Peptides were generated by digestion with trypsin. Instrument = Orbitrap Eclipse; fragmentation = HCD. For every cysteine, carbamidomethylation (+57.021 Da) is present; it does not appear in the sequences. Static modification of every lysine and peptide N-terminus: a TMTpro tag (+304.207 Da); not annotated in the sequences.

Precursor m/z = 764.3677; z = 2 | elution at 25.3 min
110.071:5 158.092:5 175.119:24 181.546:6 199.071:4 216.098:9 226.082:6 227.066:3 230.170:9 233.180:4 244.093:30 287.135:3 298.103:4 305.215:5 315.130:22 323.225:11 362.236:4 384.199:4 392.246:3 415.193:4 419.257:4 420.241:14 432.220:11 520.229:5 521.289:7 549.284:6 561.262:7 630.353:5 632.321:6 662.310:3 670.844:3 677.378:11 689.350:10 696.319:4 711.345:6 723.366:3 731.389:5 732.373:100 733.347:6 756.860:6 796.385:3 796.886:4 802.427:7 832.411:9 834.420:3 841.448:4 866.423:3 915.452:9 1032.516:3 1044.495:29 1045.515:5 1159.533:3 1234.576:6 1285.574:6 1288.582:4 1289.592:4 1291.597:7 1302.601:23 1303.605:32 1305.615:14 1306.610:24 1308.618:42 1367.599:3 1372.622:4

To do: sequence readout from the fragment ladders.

The 2+ precursor ion, m/z 764.3677, has neutral mass 1526.721 Da.

y ions in order from the C-terminus, measured from water plus a proton (19.018):
y1 175.119: +156.101 = R
y3 432.220: +257.101 = a gap that could be A + W, or C(+57.02) + P, or E + Q
y4 561.262: +129.042 = E
y5 662.310: +101.048 = T
y6 733.347: +71.037 = A
y7 832.411: +99.064 = V
From the end of the y ladder to the whole peptide (MH+): 695.32 = a gap, not read here

The b series is read from the N-terminus and starts from a proton (1.007):
b1 420.241: +419.234 = D with the terminal +304.21
b2 549.284: +129.043 = E
b3 696.319: +147.035 = M(+15.99)
b5 866.423: +170.104 = a gap that could be A + V, or G + L/I

From these steps alone: DEM(ox)VATE[gap 257.101]R.

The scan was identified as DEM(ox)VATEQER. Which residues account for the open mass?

QE weighs 257.101, for the gap of 257.101.
Whole peptide: calculated 1526.721 Da, measured 1526.721.

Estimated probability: 0.99
Identified fragments:
- 158.092: y1-17
- 175.119: y1
- 287.135: y2-17
- 305.215: intact tag
- 392.246: a1
- 415.193: y3-17
- 420.241: b1
- 432.220: y3
- 521.289: a2
- 549.284: b2
- 561.262: y4
- 632.321: b3-64
- 662.310: y5
- 696.319: b3
- 731.389: b4-64
- 732.373: precursor-64^2
- 733.347: y6
- 802.427: b5-64
- 832.411: y7
- 866.423: b5
- 915.452: y8-64
- 1032.516: b7-64
- 1044.495: y9-64